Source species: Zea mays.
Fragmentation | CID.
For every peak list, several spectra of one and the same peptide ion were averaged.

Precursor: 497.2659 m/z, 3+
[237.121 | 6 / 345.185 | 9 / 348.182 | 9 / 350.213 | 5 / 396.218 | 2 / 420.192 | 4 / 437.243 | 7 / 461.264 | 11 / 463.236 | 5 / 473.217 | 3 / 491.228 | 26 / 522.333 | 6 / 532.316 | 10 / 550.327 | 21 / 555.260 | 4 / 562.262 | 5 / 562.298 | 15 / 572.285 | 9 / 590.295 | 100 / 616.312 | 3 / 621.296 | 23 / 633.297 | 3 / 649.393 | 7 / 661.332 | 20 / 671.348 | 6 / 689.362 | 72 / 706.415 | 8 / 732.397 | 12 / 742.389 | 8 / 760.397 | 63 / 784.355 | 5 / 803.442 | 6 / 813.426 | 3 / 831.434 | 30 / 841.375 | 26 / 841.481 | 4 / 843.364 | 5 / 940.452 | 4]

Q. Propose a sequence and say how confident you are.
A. HLVSLVGYC(+57.02)ISGGK [0.99]

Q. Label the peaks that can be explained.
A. 841.375 = y8, 621.296 = y6, 550.327 = b5, 461.264 = y5, 532.316 = b5-H2O, 348.182 = y4, 706.415 = b7, 649.393 = b6, 437.243 = b4, 522.333 = a5, 562.262 = y11-NH3 2+, 784.355 = y7, 350.213 = b3

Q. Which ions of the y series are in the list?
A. y4, y5, y6, y7 and y8.

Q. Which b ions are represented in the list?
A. b3, b4, b5, b6 and b7.

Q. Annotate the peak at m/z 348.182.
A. m/z 348.182, ion y4, the last 4 residues (SGGK), charge 1+.